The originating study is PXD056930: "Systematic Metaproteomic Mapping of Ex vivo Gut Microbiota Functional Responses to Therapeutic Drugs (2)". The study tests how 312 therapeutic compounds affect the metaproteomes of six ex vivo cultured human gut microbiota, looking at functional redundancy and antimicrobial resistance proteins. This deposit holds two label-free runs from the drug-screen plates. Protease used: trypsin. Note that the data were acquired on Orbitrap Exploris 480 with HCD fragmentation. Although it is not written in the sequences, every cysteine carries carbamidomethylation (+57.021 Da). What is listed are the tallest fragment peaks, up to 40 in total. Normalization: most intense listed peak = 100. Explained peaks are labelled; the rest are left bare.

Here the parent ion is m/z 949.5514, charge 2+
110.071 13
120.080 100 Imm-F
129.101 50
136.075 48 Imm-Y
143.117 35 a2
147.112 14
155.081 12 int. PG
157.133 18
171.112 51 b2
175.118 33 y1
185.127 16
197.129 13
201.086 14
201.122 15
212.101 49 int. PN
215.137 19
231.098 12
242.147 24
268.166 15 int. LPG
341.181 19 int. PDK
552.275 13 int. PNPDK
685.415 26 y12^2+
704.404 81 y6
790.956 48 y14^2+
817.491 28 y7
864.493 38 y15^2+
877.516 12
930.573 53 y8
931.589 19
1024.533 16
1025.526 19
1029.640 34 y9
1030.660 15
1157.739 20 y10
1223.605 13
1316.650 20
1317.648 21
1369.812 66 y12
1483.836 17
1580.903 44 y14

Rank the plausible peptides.
AVFPNPDKVLLPGLYVR
Confidence: 0.99

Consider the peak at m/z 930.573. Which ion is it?
The annotation at m/z 930.573 is y8, which stands for the last 8 residues (LLPGLYVR), charge 1+.